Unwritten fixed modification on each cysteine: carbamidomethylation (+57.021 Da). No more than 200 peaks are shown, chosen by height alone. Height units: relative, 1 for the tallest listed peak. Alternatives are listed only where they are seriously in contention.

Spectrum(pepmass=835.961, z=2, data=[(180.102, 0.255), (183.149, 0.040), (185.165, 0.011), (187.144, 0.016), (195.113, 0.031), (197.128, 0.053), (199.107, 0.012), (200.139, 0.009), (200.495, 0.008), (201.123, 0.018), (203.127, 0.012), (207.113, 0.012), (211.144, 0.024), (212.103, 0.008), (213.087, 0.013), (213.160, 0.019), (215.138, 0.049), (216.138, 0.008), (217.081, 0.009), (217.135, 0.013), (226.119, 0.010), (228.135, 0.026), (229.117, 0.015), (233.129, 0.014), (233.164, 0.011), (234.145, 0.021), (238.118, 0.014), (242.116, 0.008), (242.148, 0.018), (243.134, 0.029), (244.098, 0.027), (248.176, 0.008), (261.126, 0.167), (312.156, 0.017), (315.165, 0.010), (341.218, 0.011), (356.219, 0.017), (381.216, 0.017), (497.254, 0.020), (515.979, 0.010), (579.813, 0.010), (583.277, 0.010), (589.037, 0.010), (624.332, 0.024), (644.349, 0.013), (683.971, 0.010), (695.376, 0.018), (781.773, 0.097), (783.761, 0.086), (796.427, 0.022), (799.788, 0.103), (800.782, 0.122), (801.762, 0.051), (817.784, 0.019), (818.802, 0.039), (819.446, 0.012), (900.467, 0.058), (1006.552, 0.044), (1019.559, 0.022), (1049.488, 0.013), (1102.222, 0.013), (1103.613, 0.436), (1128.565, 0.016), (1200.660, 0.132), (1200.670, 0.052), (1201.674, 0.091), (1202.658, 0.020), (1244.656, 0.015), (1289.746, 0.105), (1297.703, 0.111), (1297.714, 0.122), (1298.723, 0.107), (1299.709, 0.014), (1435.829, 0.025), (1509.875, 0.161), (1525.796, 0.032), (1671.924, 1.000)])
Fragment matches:
- 234.15: y2
- 381.22: y3
- 624.33: y6
- 695.38: y7
- 796.43: y8
- 1006.55: y10
- 1103.61: y11
- 1200.66: y12
- 1297.71: y13
- 261.13: b2
- 216.14: y2-H2O
- 197.13: b2-CH4SO
- 233.13: a2
- 315.17: int(ASGV)
- 1298.72: y13 iso1
Sequence: LM(+15.99)LPPPPLTASGVFSK
Estimated confidence: 99%
Elemental formula: C78H127N17O21S; Monoisotopic mass: 1669.9113 Da; Share of listed intensity explained: 28%; Bonds covered: 10 of 15; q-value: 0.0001; Neutral mass: 1669.907 Da; Stretches of unproven order: L1-M2, P7-L8, S11-V13, S15-K16

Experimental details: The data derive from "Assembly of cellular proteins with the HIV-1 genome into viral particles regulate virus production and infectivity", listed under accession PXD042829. The sample is from Homo sapiens. Sample details: strain: SupT1; material: Flag immunoprecipitate from cell lysate. Proteolysis: trypsin. Mass spectrometer used: Q Exactive. Multiply charged fragments may be listed at their singly charged m/z, since the data were charge-deconvoluted.